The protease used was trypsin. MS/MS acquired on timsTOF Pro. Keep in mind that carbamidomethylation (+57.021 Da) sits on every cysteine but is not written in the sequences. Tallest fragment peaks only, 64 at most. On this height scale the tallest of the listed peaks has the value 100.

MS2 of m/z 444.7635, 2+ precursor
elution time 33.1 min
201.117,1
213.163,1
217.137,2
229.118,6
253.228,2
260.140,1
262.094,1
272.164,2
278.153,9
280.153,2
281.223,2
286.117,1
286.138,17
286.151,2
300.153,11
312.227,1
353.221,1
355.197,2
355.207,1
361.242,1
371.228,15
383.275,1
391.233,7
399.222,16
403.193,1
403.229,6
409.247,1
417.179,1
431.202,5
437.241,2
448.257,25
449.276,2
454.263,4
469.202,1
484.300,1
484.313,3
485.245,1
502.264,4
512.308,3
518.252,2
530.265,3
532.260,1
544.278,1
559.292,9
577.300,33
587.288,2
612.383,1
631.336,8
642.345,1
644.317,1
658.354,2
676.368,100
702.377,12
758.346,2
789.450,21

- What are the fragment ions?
  m/z 278.153: y2 +MK
m/z 391.233: y3 +L
m/z 448.257: y4 +G
m/z 577.300: y5 +E
m/z 676.368: y6 +V
m/z 789.450: y7 +I
m/z 213.163: b2 +VI
m/z 312.227: b3 +V
m/z 260.140: y2-H2O
m/z 559.292: y5-H2O
m/z 280.153: y5-H2O^2
m/z 658.354: y6-H2O
m/z 229.118: int VE
m/z 286.138: int VEG
m/z 300.153: int EGL
m/z 399.222: int IVEG

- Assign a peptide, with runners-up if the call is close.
  VIVEGLMK
Chance of being right: 99%
Also possible: nothing close

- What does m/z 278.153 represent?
  What appears at m/z 278.153 is y2, namely the last 2 residues (MK), charge 1+.